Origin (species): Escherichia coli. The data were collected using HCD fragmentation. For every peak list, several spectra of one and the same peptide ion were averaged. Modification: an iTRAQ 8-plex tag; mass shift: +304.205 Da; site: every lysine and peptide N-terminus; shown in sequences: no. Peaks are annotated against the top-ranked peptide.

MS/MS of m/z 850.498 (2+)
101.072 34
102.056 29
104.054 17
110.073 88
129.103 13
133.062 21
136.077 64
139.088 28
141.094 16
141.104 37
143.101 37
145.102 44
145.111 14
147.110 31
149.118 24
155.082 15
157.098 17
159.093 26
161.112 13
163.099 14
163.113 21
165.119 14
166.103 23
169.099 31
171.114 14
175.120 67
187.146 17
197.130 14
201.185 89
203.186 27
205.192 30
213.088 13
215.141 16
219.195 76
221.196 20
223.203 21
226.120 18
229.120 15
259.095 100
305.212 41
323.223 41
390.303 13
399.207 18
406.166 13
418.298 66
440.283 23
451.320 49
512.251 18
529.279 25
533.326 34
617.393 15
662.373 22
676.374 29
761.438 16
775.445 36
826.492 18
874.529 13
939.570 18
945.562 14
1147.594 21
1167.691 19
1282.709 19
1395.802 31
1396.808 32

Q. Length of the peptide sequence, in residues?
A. 13 amino acid residues.

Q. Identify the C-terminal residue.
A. Arginine, R.

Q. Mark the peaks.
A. 175.120 (y1), 529.279 (y5), 826.492 (y8), 939.570 (y9), 1167.691 (y11), 1282.709 (y12), 418.298 (b1), 533.326 (b2), 662.373 (b3), 761.438 (b4), 874.529 (b5), 945.562 (b6), 512.251 (y5-NH3), 390.303 (a1), 226.120 (internal-PGA), 102.056 (imm. E), 305.212 (whole tag)

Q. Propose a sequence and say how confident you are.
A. LDEVIALLPGAER (0.99)

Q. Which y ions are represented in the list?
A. y1, y5, y8, y9, y11 and y12.

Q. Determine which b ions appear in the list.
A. b1, b2, b3, b4, b5 and b6.